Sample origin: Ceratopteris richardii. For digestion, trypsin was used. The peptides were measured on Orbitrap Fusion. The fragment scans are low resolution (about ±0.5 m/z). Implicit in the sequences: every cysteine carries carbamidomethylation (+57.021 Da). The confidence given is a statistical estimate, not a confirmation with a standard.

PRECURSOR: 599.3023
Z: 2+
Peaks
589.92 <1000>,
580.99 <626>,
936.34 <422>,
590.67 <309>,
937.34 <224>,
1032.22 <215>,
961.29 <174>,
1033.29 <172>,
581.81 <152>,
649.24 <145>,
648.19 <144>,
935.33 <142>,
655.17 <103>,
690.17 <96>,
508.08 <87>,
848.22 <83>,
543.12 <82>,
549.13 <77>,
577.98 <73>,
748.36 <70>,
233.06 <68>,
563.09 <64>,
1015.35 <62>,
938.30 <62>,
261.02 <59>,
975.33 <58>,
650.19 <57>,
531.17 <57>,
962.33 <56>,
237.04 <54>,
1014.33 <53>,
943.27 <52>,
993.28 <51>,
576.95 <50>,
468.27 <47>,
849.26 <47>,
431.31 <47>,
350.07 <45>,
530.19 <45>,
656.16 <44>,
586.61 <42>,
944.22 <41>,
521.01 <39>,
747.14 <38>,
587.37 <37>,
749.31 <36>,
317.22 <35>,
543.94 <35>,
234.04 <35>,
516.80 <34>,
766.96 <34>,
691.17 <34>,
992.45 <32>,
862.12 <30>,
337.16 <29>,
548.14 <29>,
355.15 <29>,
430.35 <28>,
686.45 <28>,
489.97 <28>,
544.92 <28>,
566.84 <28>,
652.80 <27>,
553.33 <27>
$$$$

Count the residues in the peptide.
Residue count: 11.

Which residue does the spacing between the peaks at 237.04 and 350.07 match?
gap=113.03; residue=leucine or isoleucine (L/I); residue mass=113.08

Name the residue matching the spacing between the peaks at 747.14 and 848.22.
Delta = 101.08; match: threonine (T) (residue mass 101.05).

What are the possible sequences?
#1 LPFNAFGTLAM[Oxidation]	firm

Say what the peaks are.
237.04,y2
350.07,y3
489.97,y5-H2O
508.08,y5
543.12,b5
543.94,b5 13C
589.92,precursor-H2O²⁺
655.17,y6
656.16,y6 13C
690.17,b6
691.17,b6 13C
747.14,b7
848.22,b8
849.26,b8 13C
943.27,b9-H2O
961.29,b9
962.33,b9 13C
1014.33,b10-H2O
1015.35,b10-NH3

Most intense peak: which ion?
m/z 589.92 is assigned as precursor-H2O²⁺, that is, the whole peptide after loss of water.

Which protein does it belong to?
peptidylprolyl isomerase (KP509_32G007000, A0A8T2QSX5), residues 388 to 398.

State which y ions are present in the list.
y2, y3, y5 and y6.